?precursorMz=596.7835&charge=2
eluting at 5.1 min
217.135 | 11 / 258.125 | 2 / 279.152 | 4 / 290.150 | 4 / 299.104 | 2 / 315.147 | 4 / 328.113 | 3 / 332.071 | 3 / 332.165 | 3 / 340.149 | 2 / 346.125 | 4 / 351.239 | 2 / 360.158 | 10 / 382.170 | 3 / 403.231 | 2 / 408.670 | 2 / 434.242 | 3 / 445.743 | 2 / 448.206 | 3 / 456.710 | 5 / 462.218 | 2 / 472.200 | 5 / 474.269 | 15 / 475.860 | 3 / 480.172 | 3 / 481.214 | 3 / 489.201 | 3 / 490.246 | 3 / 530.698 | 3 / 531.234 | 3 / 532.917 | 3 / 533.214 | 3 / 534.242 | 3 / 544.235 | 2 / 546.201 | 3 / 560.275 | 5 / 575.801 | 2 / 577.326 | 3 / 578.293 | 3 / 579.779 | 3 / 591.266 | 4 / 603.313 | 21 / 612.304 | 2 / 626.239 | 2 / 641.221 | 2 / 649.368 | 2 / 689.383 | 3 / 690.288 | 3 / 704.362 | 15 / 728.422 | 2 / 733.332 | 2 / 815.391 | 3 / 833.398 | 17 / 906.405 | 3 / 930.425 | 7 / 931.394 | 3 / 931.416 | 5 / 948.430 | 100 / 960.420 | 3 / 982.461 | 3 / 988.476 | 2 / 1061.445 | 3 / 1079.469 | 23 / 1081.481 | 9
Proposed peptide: IMDETEALDR
How sure: 99%
Mods: none; Formula: C48H81N13O20S; Bond coverage: 8 of 9; Observed mass: 1191.552 Da; Order not shown by the fragments: D9-R10
Assigned peaks:
217.135 a2
290.150 y2
328.113 int(DET-H2O)
332.165 a3
346.125 int(DET)
360.158 b3
403.231 y3
474.269 y4
489.201 b4
531.234 y9-H2O^2
603.313 y5
704.362 y6
815.391 y7-H2O
833.398 y7
930.425 y8-H2O
931.394 y8-NH3
948.430 y8
1061.445 y9-H2O
1079.469 y9

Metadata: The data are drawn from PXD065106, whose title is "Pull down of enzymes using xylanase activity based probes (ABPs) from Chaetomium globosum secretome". Material from Chaetomium globosum was analysed. Sample conditions: material: secretome; medium: Mandels medium with 10 g/L arabinoxylan; extract: streptavidin bead pull-down, tryptic digest. Cleaved with trypsin. MS used: timsTOF HT.